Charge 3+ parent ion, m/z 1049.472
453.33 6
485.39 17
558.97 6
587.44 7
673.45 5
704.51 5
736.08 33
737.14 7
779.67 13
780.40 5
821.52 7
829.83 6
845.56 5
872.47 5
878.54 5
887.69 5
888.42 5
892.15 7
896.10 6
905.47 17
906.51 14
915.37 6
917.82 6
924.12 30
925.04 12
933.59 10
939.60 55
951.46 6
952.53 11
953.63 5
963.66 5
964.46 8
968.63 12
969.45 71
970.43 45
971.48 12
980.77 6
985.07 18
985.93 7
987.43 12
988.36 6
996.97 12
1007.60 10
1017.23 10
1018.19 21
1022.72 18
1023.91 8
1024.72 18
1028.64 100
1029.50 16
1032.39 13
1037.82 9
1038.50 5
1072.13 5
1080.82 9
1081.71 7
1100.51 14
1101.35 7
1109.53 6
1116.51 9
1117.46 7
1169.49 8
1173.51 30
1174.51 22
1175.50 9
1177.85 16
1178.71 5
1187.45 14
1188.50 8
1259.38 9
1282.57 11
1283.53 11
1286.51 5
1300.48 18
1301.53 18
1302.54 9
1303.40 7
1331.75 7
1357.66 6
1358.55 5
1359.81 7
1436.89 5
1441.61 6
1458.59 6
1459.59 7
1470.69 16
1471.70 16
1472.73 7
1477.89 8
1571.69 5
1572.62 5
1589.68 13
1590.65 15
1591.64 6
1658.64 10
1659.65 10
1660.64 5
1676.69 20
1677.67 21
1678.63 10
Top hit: C[Pyro-carbamidomethyl]TSPGGSYGHLSIGTMSPSLGFPAQM[Oxidation]NHQK 55%; or another sequence or form 45%
Peak assignments: 872.47 -> y7, 969.45 -> y8, 1116.51 -> y9, 1173.51 -> y10, 587.44 -> y10++, 1286.51 -> y11, 1470.69 -> y13, 736.08 -> y13++, 924.12 -> y17++, 1177.85 -> y22++, 1259.38 -> y23++, 939.60 -> y27+++, 1100.51 -> b11, 1187.45 -> b12, 1300.48 -> b13, 1357.66 -> b14, 1458.59 -> b15, 1589.68 -> b16, 1676.69 -> b17, 951.46 -> y8-H2O, 1169.49 -> b12-H2O, 1282.57 -> b13-H2O, 1571.69 -> b16-H2O, 1658.64 -> b17-H2O, 829.83 -> b17-H2O++, 485.39 -> y8++ or b10-H2O++, 987.43 -> b10 or b20++, 1080.82 -> y20++ or b22-H2O++, 970.43 -> y8 isotope, 1101.35 -> b11 isotope, 1117.46 -> y9 isotope, 1174.51 -> y10 isotope, 1188.50 -> b12 isotope, 1283.53 -> b13-H2O isotope, 1301.53 -> b13 isotope, 1358.55 -> b14 isotope, 1459.59 -> b15 isotope, 1471.70 -> y13 isotope, 1572.62 -> b16-H2O isotope, 1590.65 -> b16 isotope, 1659.65 -> b17-H2O isotope, 1677.67 -> b17 isotope

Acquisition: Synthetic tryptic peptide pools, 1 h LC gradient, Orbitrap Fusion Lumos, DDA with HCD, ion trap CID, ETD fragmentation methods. Sample conditions: run type: standard; material: synthetic tryptic peptide pool. Fragmentation method: CID. Fragment tolerance: 0.5 m/z. The sample consists of synthetic peptides.